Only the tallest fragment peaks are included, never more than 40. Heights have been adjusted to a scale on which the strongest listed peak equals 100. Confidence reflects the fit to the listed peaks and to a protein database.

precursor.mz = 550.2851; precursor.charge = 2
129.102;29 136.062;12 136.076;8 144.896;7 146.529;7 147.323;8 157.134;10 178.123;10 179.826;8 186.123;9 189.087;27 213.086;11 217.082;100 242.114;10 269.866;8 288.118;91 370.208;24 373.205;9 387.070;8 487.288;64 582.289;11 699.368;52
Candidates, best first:
#1 SEAIPDPSGKV: 85%
#2 something else: 15%
Molecular formula: C47H78N12O18
Calculated mass: 1098.5557 Da
Precursor error: -0.1 ppm
Matched intensity: 78%
Observed mass: 1098.556 Da
Order not fixed by the main ion series: S1-E2, P5-D6, P7-V11
Peak identities: [(487.288, "y5"), (699.368, "y7"), (217.082, "b2"), (288.118, "b3"), (373.205, "y4-NH3"), (189.087, "a2"), (186.123, "GK internal"), (213.086, "PD internal"), (242.114, "PSG internal"), (370.208, "PSGK internal"), (582.289, "PDPSGK internal")]

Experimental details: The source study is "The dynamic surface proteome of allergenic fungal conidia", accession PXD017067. The sample: strain: CEA10; material: resting conidia. Proteins were cut into peptides with trypsin. Instrument = Q Exactive.